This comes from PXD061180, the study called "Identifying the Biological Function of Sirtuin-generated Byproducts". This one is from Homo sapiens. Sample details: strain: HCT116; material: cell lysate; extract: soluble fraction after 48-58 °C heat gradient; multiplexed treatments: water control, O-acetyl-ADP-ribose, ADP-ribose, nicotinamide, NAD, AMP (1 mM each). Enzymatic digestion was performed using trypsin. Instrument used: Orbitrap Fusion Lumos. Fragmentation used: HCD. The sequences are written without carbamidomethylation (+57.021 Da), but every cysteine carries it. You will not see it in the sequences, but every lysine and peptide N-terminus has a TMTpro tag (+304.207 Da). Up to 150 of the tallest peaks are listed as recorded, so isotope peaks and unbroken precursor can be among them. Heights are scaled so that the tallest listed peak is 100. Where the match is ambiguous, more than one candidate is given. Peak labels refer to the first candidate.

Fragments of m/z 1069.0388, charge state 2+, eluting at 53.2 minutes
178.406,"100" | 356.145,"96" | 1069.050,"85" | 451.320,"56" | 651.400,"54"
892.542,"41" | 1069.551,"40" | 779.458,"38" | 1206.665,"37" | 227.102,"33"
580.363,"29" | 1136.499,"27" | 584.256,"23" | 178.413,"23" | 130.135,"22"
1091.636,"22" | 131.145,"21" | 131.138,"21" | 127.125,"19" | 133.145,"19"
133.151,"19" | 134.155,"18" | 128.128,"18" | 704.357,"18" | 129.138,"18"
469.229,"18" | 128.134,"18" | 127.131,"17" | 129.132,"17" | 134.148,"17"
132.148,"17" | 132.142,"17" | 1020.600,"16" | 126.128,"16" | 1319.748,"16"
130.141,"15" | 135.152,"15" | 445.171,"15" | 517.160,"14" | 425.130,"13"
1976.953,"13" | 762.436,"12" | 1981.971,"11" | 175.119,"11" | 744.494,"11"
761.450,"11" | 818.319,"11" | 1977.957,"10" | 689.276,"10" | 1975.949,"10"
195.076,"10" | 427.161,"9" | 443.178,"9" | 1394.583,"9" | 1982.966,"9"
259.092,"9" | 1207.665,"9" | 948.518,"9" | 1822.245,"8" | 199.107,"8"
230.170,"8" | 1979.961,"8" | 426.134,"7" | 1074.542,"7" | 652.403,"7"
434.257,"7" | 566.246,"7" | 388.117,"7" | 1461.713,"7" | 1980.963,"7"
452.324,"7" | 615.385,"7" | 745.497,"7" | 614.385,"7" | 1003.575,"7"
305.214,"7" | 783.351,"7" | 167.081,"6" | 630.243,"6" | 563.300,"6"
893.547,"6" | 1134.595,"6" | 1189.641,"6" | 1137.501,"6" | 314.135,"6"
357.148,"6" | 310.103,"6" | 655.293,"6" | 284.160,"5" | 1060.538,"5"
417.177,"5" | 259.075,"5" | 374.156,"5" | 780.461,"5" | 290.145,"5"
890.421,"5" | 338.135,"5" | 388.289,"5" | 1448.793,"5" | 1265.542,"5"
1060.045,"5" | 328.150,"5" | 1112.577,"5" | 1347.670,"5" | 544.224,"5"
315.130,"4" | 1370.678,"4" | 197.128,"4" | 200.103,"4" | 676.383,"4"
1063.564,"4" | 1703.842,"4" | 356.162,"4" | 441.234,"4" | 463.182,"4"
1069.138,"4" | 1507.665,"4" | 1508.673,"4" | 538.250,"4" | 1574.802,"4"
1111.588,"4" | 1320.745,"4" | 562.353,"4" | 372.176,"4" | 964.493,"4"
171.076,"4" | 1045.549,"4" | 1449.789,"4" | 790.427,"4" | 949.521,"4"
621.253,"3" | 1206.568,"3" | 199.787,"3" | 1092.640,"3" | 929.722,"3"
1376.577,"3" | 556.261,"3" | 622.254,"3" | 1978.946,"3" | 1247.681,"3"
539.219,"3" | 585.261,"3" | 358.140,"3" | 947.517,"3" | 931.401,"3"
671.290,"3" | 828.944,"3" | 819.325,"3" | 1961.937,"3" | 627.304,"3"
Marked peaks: y1 = 175.119; y2 = 290.145; y6 = 704.357; y8 = 890.421; y10 = 1074.542; y13 = 1347.670; y14 = 1461.713; y15 = 1574.802; y16 = 1703.842; b1 = 434.257; b2 = 563.300; b3 = 676.383; b4 = 790.427; b6 = 964.493; b7 = 1063.564; b8 = 1134.595; b9 = 1247.681; b7-H2O = 1045.549; a4 = 762.436; precursor-H2O++ = 1060.045; precursor++ = 1069.050; intact tag = 305.214; reporter ion = 126.128; reporter ion = 127.125; reporter ion = 127.131; reporter ion = 128.128; reporter ion = 128.134; reporter ion = 129.132; reporter ion = 129.138; reporter ion = 130.135; reporter ion = 130.141; reporter ion = 131.138; reporter ion = 131.145; reporter ion = 132.142; reporter ion = 132.148; reporter ion = 133.145; reporter ion = 133.151; reporter ion = 134.148; reporter ion = 134.155; reporter ion = 135.152; precursor-H2O++ iso1 = 1060.538; precursor++ iso1 = 1069.551
Assignment: EELNSSVAIADTALEDR
Reliability: 0.90
Could also be: none
Monoisotopic mass: 2136.0871 Da; Precursor mass error: -11.2 ppm; Bond coverage: 11 of 16; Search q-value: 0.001; Organism: Homo sapiens